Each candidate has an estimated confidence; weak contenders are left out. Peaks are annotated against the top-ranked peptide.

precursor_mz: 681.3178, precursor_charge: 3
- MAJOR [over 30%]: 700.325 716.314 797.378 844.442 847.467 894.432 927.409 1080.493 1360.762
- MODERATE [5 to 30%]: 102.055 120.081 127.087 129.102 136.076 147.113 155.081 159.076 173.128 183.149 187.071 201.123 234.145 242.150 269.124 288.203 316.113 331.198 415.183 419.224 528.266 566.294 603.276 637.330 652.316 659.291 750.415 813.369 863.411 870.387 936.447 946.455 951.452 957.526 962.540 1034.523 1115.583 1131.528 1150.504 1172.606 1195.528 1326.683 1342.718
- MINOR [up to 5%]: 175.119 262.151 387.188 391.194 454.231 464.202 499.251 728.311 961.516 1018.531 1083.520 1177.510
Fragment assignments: 175.119 (y1 +R), 262.151 (y2 +S), 391.194 (y3 +E), 603.276 (y5 +PD), 700.325 (y6 +P), 797.378 (y7 +P), 894.432 (y8 +P), 951.452 (y9 +G), 1080.493 (y10 +E), 187.071 (b2 +GE), 316.113 (b3 +E), 415.183 (b4 +V), 528.266 (b5 +I), 159.076 (a2), 387.188 (a4), 102.055 (E immonium)
First choice: GEEVISM(+15.99)TVEGPPPPDESR - 99%
Elemental formula: C85H136N22O34S; Calculated mass: 2040.9310 Da; Precursor error: +0.3 ppm; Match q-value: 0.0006; Residues the ladder does not order: G1-E2, S6-V9, P15-D16

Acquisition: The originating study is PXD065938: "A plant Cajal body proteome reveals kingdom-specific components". Material from Nicotiana benthamiana was analysed. Recorded for this sample: material: leaf nuclear fractions and isolated Cajal bodies; extract: fluorescence-activated sorted nuclei and particles, crosslink reversed; method: label-free, Orbitrap Exploris 480, top20 HCD; pooled peak list. The sample was digested using trypsin. Processing: isotope clusters collapsed and converted to charge 1; other peaks left as measured.